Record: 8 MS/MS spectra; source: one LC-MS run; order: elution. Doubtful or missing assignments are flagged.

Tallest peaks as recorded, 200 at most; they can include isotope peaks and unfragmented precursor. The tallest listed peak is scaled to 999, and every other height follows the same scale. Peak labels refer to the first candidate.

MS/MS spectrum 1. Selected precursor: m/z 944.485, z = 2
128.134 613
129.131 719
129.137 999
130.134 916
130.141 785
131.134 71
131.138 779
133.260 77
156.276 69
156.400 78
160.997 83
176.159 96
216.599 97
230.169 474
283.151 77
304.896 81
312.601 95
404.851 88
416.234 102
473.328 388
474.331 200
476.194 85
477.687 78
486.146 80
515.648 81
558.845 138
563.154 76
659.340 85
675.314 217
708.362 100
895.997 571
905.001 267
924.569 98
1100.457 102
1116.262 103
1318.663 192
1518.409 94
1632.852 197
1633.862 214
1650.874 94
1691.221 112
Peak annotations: 128.13 [reporter ion], 129.13 [reporter ion], 129.14 [reporter ion], 130.13 [reporter ion], 130.14 [reporter ion], 131.13 [reporter ion], 131.14 [reporter ion], 230.17 [whole tag], 416.23 [b2], 473.33 [y2], 474.33 [y2 13C], 659.34 [b9-H3PO4²⁺], 675.31 [b5], 708.36 [y8²⁺]
Peptide call: (tmt)-GEGSDSK(tmt)ES(ph)PK(tmt), 0.80; else (tmt)-GEGSDS(ph)K(tmt)ESPK(tmt), 0.05

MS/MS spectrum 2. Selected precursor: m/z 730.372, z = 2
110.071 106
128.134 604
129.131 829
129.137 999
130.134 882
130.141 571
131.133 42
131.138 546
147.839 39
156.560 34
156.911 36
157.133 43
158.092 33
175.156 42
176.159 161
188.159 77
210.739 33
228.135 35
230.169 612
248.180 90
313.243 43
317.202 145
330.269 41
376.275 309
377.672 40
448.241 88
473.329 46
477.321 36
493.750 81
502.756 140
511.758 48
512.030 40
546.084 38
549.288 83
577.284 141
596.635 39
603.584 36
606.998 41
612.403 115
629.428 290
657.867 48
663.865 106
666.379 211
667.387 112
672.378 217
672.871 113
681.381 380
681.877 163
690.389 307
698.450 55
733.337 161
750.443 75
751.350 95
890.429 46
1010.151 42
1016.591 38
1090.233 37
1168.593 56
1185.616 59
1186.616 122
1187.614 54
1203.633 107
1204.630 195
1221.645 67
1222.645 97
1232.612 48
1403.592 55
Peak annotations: 128.13 [reporter ion], 129.13 [reporter ion], 129.14 [reporter ion], 130.13 [reporter ion], 130.14 [reporter ion], 131.13 [reporter ion], 131.14 [reporter ion], 230.17 [whole tag], 317.20 [b1], 376.28 [y1], 448.24 [b2], 493.75 [b7-H3PO4²⁺], 549.29 [a3], 577.28 [b3], 612.40 [y3-NH3], 629.43 [y3], 681.38 [prec-H3PO4²⁺], 681.88 [prec-H3PO4²⁺ 13C], 698.45 [y4-H3PO4], 733.34 [b5-H3PO4]
Peptide call: (tmt)-SMESS(ph)PRK(tmt), 0.95
Bonds covered: 5 of 7
Residues the ladder does not order: S4-S5, P6-R7

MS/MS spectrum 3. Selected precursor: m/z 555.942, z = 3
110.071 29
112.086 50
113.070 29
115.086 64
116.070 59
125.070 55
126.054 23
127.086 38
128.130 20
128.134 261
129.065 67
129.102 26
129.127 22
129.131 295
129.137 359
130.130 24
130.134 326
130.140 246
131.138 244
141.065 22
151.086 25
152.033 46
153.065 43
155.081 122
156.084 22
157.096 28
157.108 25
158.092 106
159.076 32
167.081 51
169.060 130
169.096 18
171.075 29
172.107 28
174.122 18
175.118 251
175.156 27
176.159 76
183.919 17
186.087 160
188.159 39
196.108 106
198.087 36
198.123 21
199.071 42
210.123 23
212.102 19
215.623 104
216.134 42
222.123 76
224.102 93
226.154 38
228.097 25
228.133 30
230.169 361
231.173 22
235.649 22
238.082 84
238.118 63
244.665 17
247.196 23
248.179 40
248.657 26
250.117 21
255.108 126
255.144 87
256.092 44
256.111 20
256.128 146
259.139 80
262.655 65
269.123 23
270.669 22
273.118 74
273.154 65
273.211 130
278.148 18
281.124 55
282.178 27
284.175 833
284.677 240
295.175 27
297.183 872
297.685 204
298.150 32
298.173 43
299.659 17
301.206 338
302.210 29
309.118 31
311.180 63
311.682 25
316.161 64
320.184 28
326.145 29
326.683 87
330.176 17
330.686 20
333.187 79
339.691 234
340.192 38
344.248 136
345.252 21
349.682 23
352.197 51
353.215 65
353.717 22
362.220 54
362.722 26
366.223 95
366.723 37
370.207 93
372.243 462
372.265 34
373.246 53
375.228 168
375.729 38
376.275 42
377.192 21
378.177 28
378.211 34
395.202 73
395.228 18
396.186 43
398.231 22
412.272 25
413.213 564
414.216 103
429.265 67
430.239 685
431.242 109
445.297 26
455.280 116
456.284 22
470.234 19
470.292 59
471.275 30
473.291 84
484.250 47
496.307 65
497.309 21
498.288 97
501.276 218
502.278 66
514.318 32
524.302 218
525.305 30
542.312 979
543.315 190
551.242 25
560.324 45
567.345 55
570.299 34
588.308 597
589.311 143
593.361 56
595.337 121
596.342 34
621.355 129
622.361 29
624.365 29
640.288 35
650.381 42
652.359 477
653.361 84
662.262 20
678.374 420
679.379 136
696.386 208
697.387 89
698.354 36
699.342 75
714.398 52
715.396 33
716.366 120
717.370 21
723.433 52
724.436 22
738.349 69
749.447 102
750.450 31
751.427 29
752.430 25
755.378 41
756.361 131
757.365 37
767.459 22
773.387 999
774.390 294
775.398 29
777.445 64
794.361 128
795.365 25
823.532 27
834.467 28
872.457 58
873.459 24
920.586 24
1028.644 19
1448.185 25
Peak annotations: 112.09 [imm(R-NH3)], 127.09 [internal PG-CO], 128.13 [reporter ion], 128.13 [reporter ion], 129.10 [internal GV-CO], 129.13 [reporter ion], 129.13 [reporter ion], 129.14 [reporter ion], 130.13 [reporter ion], 130.13 [reporter ion], 130.14 [reporter ion], 131.14 [reporter ion], 141.07 [internal SA-H2O], 155.08 [internal PG], 156.08 [internal PG 13C], 157.10 [internal GV], 157.11 [y1-H2O], 158.09 [y1-NH3], 159.08 [internal SA], 169.10 [internal AP], 175.12 [y1], 186.09 [internal GQ], 215.62 [y4²⁺], 230.17 [whole tag], 231.17 [whole tag 13C], 238.12 [internal SAP-H2O], 255.11 [internal GQS-H2O], 256.11 [internal GQS-H2O 13C], 256.13 [internal SAP], 259.14 [y2-NH3], 273.12 [internal GQS], 273.21 [a1], 301.21 [b1], 302.21 [b1 13C], 316.16 [y3-NH3], 333.19 [y3], 344.25 [a2], 345.25 [a2 13C], 349.68 [y7-H2O²⁺], 372.24 [b2], 373.25 [b2 13C], 413.21 [y4-NH3], 414.22 [y4-NH3 13C], 430.24 [y4], 431.24 [y4 13C], 445.30 [a3], 455.28 [b3-H2O], 456.28 [b3-H2O 13C], 473.29 [b3], 484.25 [y5-NH3], 501.28 [y5], 502.28 [y5 13C], 542.31 [b4-H3PO4], 543.32 [b4-H3PO4 13C], 570.30 [y6-H2O], 588.31 [y6], 589.31 [y6 13C], 640.29 [b4], 696.39 [b6-H3PO4], 697.39 [b6-H3PO4 13C], 698.35 [y7-H2O], 699.34 [y7-NH3], 716.37 [y7], 717.37 [y7 13C], 755.38 [y8-H2O], 756.36 [y8-NH3], 757.37 [y8-NH3 13C], 773.39 [y8], 774.39 [y8 13C], 775.40 [y8 13C2], 794.36 [b6], 795.37 [b6 13C], 872.46 [y9], 873.46 [y9 13C]
Peptide call: (tmt)-AATS(ph)PGVGQSAPGTR, 0.98
Bonds covered: 12 of 14
Residues the ladder does not order: P5-G6, G13-T14

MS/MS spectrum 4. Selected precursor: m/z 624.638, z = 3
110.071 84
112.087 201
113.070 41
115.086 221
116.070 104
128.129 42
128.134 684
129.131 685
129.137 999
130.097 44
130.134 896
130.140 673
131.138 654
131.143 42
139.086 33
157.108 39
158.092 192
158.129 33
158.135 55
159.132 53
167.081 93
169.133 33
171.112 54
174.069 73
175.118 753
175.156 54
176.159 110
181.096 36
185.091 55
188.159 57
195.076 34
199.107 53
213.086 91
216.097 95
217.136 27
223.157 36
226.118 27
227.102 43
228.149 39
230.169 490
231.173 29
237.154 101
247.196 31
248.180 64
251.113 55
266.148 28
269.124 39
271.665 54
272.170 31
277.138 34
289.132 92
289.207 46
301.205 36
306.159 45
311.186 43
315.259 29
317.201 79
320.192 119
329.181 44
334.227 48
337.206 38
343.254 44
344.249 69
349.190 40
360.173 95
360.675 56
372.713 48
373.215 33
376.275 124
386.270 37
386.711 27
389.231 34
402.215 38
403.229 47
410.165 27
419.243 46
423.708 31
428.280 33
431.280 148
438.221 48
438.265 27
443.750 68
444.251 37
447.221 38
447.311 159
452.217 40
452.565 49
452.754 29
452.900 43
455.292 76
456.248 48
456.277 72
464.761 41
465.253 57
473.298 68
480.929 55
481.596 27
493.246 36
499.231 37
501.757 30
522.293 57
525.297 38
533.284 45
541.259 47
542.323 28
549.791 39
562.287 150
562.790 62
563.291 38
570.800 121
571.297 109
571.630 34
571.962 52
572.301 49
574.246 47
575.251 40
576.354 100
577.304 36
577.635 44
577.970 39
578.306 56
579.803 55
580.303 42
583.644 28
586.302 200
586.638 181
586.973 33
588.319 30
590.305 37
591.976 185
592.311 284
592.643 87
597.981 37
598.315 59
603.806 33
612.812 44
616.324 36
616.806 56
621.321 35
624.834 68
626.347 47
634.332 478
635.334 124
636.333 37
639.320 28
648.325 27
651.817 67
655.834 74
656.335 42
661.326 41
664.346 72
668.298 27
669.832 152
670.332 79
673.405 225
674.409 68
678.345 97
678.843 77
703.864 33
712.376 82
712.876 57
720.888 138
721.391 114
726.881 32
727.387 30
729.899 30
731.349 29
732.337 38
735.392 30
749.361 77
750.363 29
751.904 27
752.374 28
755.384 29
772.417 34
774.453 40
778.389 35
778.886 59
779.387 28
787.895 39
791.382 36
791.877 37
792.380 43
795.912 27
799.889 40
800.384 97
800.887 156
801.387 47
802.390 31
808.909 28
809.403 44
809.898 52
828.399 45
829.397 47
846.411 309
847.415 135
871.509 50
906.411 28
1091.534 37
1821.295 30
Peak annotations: 112.09 [imm(R-NH3)], 128.13 [reporter ion], 128.13 [reporter ion], 129.13 [reporter ion], 129.14 [reporter ion], 130.13 [reporter ion], 130.14 [reporter ion], 131.14 [reporter ion], 131.14 [reporter ion], 157.11 [y1-H2O], 158.09 [y1-NH3], 175.12 [y1], 228.15 [b2-H2O²⁺], 230.17 [whole tag], 231.17 [whole tag 13C], 237.15 [b2²⁺], 271.67 [b3-H3PO4²⁺], 289.13 [y2-NH3], 289.21 [a1], 306.16 [y2], 317.20 [b1], 329.18 [internal TNL], 386.71 [b5-H3PO4²⁺], 402.22 [y3-NH3], 419.24 [y3], 423.71 [y7²⁺], 455.29 [b2-H2O], 456.28 [b2-NH3], 464.76 [b6-H3PO4²⁺], 473.30 [b2], 493.25 [y8-NH3²⁺], 501.76 [y8²⁺], 533.28 [y4], 541.26 [internal PDTNL], 542.32 [b3-H3PO4], 570.80 [b8-H3PO4²⁺], 571.30 [b8-H3PO4²⁺ 13C], 591.98 [prec-H3PO4³⁺], 592.31 [prec-H3PO4³⁺ 13C], 592.64 [prec-H3PO4³⁺ 13C2], 616.32 [y5-H2O], 616.81 [y10²⁺], 621.32 [b9-H3PO4²⁺], 634.33 [y5], 635.33 [y5 13C], 636.33 [y5 13C2], 678.35 [b10-H3PO4²⁺], 678.84 [b10-H3PO4²⁺ 13C], 731.35 [y6-H2O], 732.34 [y6-NH3], 749.36 [y6], 750.36 [y6 13C], 772.42 [b5-H3PO4], 828.40 [y7-H2O], 829.40 [y7-H2O 13C], 846.41 [y7], 847.42 [y7 13C]
Peptide call: (tmt)-SRS(ph)TERPDTNLMR, 0.95
Bonds covered: 11 of 12
Residues the ladder does not order: T4-E5

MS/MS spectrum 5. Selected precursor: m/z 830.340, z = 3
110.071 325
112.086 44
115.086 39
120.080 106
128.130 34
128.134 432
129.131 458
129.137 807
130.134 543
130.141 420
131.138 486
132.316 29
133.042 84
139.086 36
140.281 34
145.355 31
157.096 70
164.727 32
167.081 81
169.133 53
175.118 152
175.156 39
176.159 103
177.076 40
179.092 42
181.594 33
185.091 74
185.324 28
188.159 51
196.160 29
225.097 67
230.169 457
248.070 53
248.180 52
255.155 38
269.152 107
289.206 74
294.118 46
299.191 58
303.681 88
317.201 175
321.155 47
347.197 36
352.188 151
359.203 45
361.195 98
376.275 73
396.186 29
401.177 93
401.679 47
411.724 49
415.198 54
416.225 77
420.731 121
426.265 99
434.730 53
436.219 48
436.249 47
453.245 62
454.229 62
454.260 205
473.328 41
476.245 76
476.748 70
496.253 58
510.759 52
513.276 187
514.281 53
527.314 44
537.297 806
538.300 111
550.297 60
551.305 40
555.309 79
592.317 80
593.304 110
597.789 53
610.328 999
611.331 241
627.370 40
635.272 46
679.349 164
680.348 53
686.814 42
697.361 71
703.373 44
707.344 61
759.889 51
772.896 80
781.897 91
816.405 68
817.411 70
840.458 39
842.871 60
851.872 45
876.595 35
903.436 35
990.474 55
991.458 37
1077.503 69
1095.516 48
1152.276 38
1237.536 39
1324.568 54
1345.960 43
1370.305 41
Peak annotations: 110.07 [imm(H)], 112.09 [imm(R-NH3)], 120.08 [imm(F)], 128.13 [reporter ion], 128.13 [reporter ion], 129.13 [reporter ion], 129.14 [reporter ion], 130.13 [reporter ion], 130.14 [reporter ion], 131.14 [reporter ion], 133.04 [imm(C(cam))], 157.10 [internal PS-CO], 167.08 [internal PS-H2O], 175.12 [y1], 185.09 [internal PS], 225.10 [internal SH], 230.17 [whole tag], 248.07 [internal SC(cam)], 269.15 [b3-H3PO4²⁺], 289.21 [a1], 317.20 [b1], 359.20 [y3], 361.20 [b5-H3PO4²⁺], 401.18 [b5-H2O²⁺], 401.68 [b5-H2O²⁺ 13C], 416.23 [y4], 426.27 [a2], 434.73 [b6-H3PO4²⁺], 436.22 [internal PPGPS], 436.25 [b2-H2O], 454.26 [b2], 496.25 [y5-NH3], 513.28 [y5], 514.28 [y5 13C], 537.30 [b3-H3PO4], 538.30 [b3-H3PO4 13C], 592.32 [y6-H2O], 593.30 [y6-NH3], 610.33 [y6], 611.33 [y6 13C], 635.27 [b3], 679.35 [y7-H3PO4], 680.35 [y7-H3PO4 13C], 816.41 [y8-H3PO4], 817.41 [y8-H3PO4 13C], 903.44 [y9-H3PO4], 990.47 [y10-H3PO4], 1077.50 [y11-H3PO4], 1237.54 [y12-H3PO4], 1324.57 [y13-H3PO4]
Peptide call: (tmt)-SHT(ph)PSFTSC(cam)SSSHS(ph)PPGPSR, 0.75; else (tmt)-SHTPS(ph)FTSC(cam)SSSHS(ph)PPGPSR, 0.10; else (tmt)-SHT(ph)PSFTSC(cam)SSS(ph)HSPPGPSR, 0.05

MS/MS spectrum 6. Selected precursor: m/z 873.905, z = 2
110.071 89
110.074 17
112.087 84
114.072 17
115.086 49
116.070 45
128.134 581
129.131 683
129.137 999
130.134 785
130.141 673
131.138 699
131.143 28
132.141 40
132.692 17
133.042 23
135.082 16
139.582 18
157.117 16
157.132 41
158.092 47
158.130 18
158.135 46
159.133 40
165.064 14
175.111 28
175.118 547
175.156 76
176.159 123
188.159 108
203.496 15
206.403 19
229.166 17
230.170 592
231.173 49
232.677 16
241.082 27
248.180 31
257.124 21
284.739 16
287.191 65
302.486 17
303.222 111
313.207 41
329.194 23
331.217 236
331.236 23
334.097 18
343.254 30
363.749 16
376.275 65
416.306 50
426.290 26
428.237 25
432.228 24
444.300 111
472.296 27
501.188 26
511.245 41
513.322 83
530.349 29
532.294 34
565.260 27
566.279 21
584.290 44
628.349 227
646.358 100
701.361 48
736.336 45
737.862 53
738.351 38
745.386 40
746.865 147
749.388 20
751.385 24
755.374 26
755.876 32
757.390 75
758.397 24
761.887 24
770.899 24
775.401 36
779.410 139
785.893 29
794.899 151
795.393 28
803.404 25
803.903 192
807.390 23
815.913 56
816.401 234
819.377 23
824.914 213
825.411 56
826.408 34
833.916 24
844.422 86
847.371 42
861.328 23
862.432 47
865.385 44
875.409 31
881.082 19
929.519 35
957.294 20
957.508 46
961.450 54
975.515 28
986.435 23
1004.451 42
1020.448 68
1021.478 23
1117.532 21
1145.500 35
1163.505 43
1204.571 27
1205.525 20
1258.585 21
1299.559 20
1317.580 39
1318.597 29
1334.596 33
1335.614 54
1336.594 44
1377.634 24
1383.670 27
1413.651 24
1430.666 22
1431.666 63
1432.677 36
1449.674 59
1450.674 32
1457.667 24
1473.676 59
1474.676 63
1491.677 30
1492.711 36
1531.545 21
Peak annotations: 112.09 [imm(R-NH3)], 128.13 [reporter ion], 129.13 [reporter ion], 129.14 [reporter ion], 130.13 [reporter ion], 130.14 [reporter ion], 131.14 [reporter ion], 131.14 [reporter ion], 132.14 [reporter ion 13C], 133.04 [imm(C(cam))], 158.09 [y1-NH3], 175.12 [y1], 230.17 [whole tag], 231.17 [whole tag 13C], 303.22 [a1], 313.21 [y2-H2O], 331.22 [b1], 416.31 [a2], 426.29 [b2-H2O], 428.24 [y3-NH3], 444.30 [b2], 513.32 [b3-H2O], 628.35 [b4-H2O], 646.36 [b4], 737.86 [b11-H3PO4²⁺], 757.39 [b5-H2O], 758.40 [b5-H2O 13C], 775.40 [b5], 824.91 [prec-H3PO4²⁺], 825.41 [prec-H3PO4²⁺ 13C], 844.42 [b6-H2O], 862.43 [b6], 865.39 [prec-NH3²⁺], 957.51 [b7-H2O], 975.52 [b7], 1117.53 [b8-H2O], 1204.57 [b9-H3PO4], 1205.53 [y10-H3PO4]
Peptide call: (tmt)-TLSDESIC(cam)S(ph)NRR, 0.95
Bonds covered: 7 of 11
Residues the ladder does not order: S3-D4, C8-R11

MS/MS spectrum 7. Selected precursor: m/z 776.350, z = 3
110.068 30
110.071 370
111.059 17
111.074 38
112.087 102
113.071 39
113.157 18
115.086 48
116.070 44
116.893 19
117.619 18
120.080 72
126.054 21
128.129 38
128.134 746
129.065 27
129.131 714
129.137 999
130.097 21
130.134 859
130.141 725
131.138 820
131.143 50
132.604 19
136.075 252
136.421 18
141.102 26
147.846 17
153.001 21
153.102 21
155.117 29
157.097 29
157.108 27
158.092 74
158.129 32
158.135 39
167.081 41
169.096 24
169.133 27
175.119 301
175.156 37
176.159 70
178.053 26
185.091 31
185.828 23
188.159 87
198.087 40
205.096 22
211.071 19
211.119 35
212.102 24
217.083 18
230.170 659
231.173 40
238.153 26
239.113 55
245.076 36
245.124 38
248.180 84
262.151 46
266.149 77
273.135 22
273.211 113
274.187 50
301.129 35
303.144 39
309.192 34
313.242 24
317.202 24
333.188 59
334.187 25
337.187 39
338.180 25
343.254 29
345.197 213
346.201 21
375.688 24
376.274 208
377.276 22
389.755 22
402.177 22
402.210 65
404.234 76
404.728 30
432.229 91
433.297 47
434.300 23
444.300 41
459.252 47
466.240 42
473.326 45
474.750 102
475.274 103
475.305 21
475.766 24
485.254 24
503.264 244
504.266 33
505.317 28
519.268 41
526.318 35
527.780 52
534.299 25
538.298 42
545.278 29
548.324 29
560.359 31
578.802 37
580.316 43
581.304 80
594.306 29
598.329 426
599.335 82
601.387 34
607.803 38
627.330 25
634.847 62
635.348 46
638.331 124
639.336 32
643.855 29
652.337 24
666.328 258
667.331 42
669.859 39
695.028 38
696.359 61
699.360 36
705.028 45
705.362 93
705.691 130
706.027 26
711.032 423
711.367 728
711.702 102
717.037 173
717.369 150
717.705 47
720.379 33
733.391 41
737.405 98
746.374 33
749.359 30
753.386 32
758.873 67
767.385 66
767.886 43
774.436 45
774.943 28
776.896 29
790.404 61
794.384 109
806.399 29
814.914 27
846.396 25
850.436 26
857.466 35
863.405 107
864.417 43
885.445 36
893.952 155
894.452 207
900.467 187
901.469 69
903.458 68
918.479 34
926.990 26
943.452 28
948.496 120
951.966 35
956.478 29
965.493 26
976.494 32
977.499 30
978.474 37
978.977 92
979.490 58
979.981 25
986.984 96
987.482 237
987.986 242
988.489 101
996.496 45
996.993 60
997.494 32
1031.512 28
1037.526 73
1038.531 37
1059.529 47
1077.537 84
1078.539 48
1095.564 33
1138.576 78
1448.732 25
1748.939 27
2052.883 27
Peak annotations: 110.07 [imm(H)], 111.07 [imm(H) 13C], 112.09 [imm(R-NH3)], 128.13 [reporter ion], 128.13 [reporter ion], 129.13 [reporter ion], 129.14 [reporter ion], 130.13 [reporter ion], 130.14 [reporter ion], 131.14 [reporter ion], 131.14 [reporter ion], 136.08 [imm(Y)], 157.11 [y1-H2O], 158.09 [y1-NH3], 175.12 [y1], 230.17 [whole tag], 231.17 [whole tag 13C], 245.12 [y2-NH3], 262.15 [y2], 317.20 [a1], 333.19 [y3], 345.20 [b1], 346.20 [b1 13C], 402.18 [internal THY], 402.21 [y4-H3PO4], 404.23 [a2], 432.23 [b2], 459.25 [y8-H3PO4²⁺], 475.27 [a3], 485.25 [b3-H2O], 503.26 [b3], 504.27 [b3 13C], 527.78 [y9-H3PO4²⁺], 598.33 [y6-H3PO4], 599.34 [y6-H3PO4 13C], 607.80 [b9-H3PO4²⁺], 634.85 [y11-H3PO4²⁺], 635.35 [y11-H3PO4²⁺ 13C], 638.33 [a4], 639.34 [a4 13C], 666.33 [b4], 667.33 [b4 13C], 767.39 [b11-H3PO4²⁺], 767.89 [b11-H3PO4²⁺ 13C], 794.38 [b5], 863.41 [b6-H3PO4], 976.49 [b7-H3PO4], 977.50 [b7-H3PO4 13C], 1077.54 [b8-H3PO4], 1078.54 [b8-H3PO4 13C]
Peptide call: (tmt)-DSAYQS(ph)ITHYRPVS(ph)ASR, 0.90; else (tmt)-DSAYQSIT(ph)HYRPVS(ph)ASR, 0.05
Bonds covered: 8 of 16
Residues the ladder does not order: S6-S14

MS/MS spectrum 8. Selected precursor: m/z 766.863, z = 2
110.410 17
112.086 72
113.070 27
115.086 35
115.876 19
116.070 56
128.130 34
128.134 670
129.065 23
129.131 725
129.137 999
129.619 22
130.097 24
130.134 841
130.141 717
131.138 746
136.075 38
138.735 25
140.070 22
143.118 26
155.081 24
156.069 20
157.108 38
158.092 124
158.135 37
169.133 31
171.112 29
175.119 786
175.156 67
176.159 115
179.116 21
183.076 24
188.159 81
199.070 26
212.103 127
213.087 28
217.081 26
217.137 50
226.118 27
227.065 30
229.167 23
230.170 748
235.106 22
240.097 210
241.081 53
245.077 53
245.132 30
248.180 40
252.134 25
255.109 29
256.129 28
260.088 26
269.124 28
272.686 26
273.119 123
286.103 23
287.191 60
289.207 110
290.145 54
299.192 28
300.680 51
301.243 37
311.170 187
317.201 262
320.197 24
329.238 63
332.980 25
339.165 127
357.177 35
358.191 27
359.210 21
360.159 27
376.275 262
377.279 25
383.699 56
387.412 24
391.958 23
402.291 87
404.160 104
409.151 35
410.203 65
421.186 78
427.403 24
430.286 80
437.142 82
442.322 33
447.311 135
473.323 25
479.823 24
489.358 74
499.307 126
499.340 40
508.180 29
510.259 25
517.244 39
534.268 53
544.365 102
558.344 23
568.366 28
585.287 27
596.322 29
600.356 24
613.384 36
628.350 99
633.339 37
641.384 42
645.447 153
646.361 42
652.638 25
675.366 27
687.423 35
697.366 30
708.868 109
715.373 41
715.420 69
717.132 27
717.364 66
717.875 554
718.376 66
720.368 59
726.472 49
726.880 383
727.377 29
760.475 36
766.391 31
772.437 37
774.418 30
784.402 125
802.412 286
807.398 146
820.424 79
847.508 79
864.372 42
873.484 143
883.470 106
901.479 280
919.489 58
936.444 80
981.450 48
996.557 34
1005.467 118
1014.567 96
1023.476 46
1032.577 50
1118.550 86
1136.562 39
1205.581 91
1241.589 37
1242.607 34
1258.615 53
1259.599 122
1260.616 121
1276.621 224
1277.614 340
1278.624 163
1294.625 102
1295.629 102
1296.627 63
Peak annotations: 112.09 [imm(R-NH3)], 128.13 [reporter ion], 128.13 [reporter ion], 129.13 [reporter ion], 129.14 [reporter ion], 130.13 [reporter ion], 130.14 [reporter ion], 131.14 [reporter ion], 157.11 [y1-H2O], 158.09 [y1-NH3], 175.12 [y1], 230.17 [whole tag], 273.12 [y2-NH3], 289.21 [a1], 290.15 [y2], 317.20 [b1], 360.16 [internal IMD], 402.29 [a2], 404.16 [y3-NH3], 421.19 [y3], 430.29 [b2], 499.31 [b3-H3PO4], 517.24 [y4-NH3], 534.27 [y4], 628.35 [b4-H3PO4], 633.34 [y5], 717.88 [prec-H3PO4²⁺], 718.38 [prec-H3PO4²⁺ 13C], 720.37 [y6], 802.41 [b6-H3PO4], 807.40 [y7], 901.48 [b7-H3PO4], 936.44 [y8], 981.45 [b7-H2O], 1005.47 [y9-H3PO4], 1014.57 [b8-H3PO4], 1118.55 [y10-H3PO4]
Peptide call: (tmt)-SLS(ph)ESSVIMDR, 0.98
Bonds covered: 10 of 10
Residues the ladder does not order: none

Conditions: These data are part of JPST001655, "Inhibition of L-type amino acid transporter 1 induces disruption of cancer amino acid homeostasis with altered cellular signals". Source organism: Homo sapiens. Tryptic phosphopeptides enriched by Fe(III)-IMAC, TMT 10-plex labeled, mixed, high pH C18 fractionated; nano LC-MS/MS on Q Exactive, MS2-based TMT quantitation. Digestion was done with trypsin. MS/MS acquired on Q Exactive.